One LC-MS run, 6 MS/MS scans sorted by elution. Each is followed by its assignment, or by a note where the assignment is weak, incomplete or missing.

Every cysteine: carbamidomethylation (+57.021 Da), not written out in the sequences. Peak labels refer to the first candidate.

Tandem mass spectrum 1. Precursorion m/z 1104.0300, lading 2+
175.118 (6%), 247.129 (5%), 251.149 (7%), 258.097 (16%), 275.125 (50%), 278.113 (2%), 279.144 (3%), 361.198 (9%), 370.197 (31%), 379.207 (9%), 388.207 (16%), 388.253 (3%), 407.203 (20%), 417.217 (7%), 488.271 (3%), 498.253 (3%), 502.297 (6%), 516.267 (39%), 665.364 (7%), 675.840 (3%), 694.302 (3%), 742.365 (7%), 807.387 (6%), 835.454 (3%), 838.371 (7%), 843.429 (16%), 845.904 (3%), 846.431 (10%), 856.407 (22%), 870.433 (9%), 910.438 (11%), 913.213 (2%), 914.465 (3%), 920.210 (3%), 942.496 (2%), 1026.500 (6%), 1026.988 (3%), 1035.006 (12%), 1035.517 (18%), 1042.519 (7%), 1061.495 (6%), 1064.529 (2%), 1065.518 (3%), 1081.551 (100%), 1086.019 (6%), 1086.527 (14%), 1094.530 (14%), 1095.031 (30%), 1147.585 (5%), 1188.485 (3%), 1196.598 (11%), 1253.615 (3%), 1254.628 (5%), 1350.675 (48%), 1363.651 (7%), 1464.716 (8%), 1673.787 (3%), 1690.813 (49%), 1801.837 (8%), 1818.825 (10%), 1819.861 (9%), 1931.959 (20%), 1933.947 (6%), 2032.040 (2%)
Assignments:
175.118: y1
247.129: a2
251.149: internal HL
275.125: b2
370.197: b3-H2O
379.207: internal HLQ
388.207: b3
417.217: y3
488.271: a4
498.253: b4-H2O
516.267: b4
675.840: y14²⁺
742.365: b6
843.429: y7
845.904: y17²⁺
856.407: b7
914.465: y8
1026.500: y20-NH3²⁺
1035.006: y20²⁺
1035.517: y20²⁺ isotope
1042.519: y10
1081.551: y11-H2O
1094.530: precursor-H2O²⁺
1095.031: precursor-NH3²⁺
1196.598: y12
1253.615: y13
1254.628: y13 isotope
1350.675: y14
1363.651: b14
1464.716: y15
1673.787: y17-NH3
1690.813: y17
1801.837: y18-NH3
1931.959: y19
Likeliest peptide: HHLQPENPGPGGAAPSLEQNR isolated at M+1 (90%)
Molecular formula: C93H144N32O31; Taxon: Homo sapiens; Stretches of unproven order: P5-E6, P10-G11, G12-A13, P15-E18, Q19-N20

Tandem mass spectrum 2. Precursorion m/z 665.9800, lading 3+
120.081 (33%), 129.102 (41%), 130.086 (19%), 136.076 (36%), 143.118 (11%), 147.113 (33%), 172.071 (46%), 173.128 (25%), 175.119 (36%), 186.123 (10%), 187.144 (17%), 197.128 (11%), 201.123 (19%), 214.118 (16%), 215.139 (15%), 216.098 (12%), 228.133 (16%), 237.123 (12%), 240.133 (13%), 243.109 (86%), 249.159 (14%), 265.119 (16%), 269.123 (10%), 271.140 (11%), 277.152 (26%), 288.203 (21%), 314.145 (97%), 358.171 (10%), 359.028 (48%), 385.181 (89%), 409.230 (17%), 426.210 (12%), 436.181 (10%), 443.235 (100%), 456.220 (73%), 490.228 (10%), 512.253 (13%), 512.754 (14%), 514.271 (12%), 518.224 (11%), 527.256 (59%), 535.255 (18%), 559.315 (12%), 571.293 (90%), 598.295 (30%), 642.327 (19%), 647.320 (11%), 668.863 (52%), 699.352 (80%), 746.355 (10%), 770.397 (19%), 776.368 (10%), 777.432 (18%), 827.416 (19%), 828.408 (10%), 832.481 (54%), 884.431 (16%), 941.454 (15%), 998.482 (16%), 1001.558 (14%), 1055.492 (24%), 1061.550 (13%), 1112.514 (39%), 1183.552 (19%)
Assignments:
172.071: b2
175.119: y1
214.118: internal AAA
216.098: internal ASG
243.109: b3
269.123: internal PGGG
314.145: b4
385.181: b5
426.210: y5-NH3
443.235: y5
456.220: b6
514.271: y6
527.256: b7
571.293: y7
598.295: b8
642.327: y8
699.352: y9
770.397: y10
827.416: y11
884.431: b12
941.454: b13
998.482: b14
1055.492: b15
1112.514: b16
1183.552: y17
Likeliest peptide: (+43.01)-GAAAAAAASGAAGGGGGGAGAGAPGGGR (99%)
Molecular formula: C77H126N32O31; Taxon: Homo sapiens; Stretches of unproven order: G1-A2, S9-A11, P24-G27

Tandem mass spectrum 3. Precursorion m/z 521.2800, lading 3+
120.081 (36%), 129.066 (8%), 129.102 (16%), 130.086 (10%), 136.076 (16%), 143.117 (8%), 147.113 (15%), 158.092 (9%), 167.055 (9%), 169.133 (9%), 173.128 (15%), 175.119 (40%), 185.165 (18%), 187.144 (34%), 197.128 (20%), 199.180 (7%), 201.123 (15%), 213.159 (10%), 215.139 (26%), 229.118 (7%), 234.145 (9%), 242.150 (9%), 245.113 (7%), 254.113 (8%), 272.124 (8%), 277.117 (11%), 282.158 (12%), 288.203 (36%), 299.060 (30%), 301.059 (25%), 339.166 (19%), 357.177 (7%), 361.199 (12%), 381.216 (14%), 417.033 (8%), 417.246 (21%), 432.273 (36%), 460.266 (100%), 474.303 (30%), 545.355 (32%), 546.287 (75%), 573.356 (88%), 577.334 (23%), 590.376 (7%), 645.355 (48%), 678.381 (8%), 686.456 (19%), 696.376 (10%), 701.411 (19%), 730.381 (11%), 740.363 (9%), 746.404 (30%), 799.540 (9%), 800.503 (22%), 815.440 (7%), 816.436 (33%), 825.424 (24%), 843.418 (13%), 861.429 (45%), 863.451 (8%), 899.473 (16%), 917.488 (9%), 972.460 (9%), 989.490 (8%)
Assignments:
120.081: imm. F
158.092: y1-NH3
173.128: internal TV-CO
175.119: y1
185.165: internal VL-CO
201.123: internal TV
213.159: internal VL
229.118: internal VE
242.150: internal LQ
288.203: y2
357.177: internal LQD
361.199: b3
417.246: y3
432.273: a4
460.266: b4
545.355: a5
546.287: y4
573.356: b5
645.355: y5
701.411: b6
746.404: y6
816.436: b7
843.418: y7-H2O
861.429: y7
899.473: b8-H2O
917.488: b8
972.460: y8-NH3
989.490: y8
Likeliest peptide: RGFVLQDTVEQ(+0.98)LR (99%)
Molecular formula: C68H112N20O22; Taxon: Homo sapiens; Stretches of unproven order: R1-F3

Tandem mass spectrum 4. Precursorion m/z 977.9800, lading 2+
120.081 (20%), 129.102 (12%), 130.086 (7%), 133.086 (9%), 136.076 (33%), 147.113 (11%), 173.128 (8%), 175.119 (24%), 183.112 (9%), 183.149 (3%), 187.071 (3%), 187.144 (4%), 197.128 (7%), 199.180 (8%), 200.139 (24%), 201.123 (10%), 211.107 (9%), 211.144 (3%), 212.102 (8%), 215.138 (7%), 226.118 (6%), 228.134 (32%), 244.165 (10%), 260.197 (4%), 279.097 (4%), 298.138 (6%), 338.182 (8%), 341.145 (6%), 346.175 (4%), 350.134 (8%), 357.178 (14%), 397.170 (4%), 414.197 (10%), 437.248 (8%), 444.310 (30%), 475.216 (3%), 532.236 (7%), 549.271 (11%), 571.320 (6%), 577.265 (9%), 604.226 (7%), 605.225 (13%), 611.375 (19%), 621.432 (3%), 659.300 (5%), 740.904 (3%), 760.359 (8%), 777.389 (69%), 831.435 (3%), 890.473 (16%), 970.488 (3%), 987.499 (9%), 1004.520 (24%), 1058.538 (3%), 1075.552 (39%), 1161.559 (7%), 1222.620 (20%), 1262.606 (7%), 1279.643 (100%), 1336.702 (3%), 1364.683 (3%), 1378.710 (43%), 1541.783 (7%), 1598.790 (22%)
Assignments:
120.081: imm. F
136.076: imm. Y
175.119: y1
183.149: internal LP-CO
187.071: internal EG
200.139: a2
211.107: b2-NH3
211.144: internal LP
212.102: internal PN
228.134: b2
338.182: y2
341.145: internal PNQ(+0.98)
350.134: internal EGY
357.178: b3
397.170: b4-NH3
414.197: b4
437.248: y3
549.271: y4-NH3
577.265: b5
659.300: b6-NH3
760.359: y6-NH3
777.389: y6
890.473: y7
987.499: y8-NH3
1004.520: y8
1075.552: y9
1161.559: b11-NH3
1222.620: y10
1262.606: y11-NH3
1279.643: y11
1378.710: y12
1541.783: y13
1598.790: y14
Likeliest peptide: NLEGYVGFANLPNQ(+0.98)VYR (65%); alternatively NLEGYVGFANLPN(+0.98)QVYR (30%)
The site of the modification is ambiguous.
Taxon: Homo sapiens

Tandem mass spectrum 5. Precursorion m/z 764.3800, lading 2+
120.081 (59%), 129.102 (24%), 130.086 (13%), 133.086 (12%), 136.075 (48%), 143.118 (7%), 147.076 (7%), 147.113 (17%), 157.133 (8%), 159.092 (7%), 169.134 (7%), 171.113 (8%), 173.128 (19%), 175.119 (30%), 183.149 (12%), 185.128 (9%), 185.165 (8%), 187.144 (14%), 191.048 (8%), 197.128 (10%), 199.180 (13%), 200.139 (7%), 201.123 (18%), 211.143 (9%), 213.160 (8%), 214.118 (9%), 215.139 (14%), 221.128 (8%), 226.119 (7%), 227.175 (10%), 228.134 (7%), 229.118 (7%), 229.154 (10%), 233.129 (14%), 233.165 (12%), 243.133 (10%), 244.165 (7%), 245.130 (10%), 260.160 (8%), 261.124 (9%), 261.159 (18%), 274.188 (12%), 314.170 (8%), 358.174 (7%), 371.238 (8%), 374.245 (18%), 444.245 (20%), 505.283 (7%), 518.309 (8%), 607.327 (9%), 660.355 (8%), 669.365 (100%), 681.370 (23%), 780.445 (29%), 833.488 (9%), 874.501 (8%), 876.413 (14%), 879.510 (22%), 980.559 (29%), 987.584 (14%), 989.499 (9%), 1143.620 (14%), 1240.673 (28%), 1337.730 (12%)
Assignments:
120.081: imm. F
136.075: imm. Y
169.134: internal PV-CO
173.128: internal TV-CO
175.119: y1
191.048: b1
197.128: internal PV
201.123: internal TV
233.129: internal PY-CO
245.130: internal FP
261.124: internal PY
274.188: y2
358.174: internal PPY
371.238: y3
518.309: y4
660.355: y11-H2O²⁺
669.365: y11²⁺
681.370: y5
780.445: y6
879.510: y7
980.559: y8
1143.620: y9
1240.673: y10
1337.730: y11
Likeliest peptide: (+43.01)-M(+15.99)PPYTVVYFPVR (99%)
Molecular formula: C73H106N16O18S; Taxon: Homo sapiens; Stretches of unproven order: none

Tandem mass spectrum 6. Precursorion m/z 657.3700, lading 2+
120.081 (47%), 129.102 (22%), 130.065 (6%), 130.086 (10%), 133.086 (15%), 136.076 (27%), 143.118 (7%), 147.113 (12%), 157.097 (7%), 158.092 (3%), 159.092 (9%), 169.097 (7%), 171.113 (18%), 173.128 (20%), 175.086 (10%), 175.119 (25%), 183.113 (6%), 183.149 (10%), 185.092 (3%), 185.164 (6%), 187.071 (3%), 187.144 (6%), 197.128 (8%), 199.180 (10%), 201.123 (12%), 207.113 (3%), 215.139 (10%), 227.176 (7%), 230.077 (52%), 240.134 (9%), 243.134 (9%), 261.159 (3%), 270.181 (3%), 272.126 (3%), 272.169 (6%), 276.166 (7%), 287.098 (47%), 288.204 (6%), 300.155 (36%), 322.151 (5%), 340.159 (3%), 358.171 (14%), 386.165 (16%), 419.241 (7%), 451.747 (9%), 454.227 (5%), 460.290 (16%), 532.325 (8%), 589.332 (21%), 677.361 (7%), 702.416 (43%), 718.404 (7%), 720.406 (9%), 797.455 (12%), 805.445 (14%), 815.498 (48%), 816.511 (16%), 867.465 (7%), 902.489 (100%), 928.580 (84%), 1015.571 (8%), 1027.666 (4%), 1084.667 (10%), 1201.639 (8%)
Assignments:
158.092: y1-NH3
175.119: y1
230.077: b2
270.181: internal GVL
272.126: internal DGV
276.166: y2
287.098: b3
358.171: a4
386.165: b4
460.290: y4
589.332: y5
702.416: y6
815.498: y7
928.580: y8
1084.667: y10
Likeliest peptide: NDGVLLLQ(+0.98)ALTR (99%)
Molecular formula: C57H100N16O19; Taxon: Homo sapiens; Stretches of unproven order: N1-D2, A9-L10

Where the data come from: Source organism: Homo sapiens. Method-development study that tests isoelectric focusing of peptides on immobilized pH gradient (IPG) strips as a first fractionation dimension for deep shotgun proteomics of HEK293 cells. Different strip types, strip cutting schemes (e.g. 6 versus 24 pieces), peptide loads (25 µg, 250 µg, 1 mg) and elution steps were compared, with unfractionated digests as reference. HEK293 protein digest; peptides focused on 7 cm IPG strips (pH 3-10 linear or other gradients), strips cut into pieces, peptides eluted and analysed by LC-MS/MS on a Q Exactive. The sample: run type: fraction series; strain: HEK293; material: cells; dose: 250 µg peptide; fraction: 04. Proteolytic enzyme: trypsin. The peptide ions were fragmented by HCD.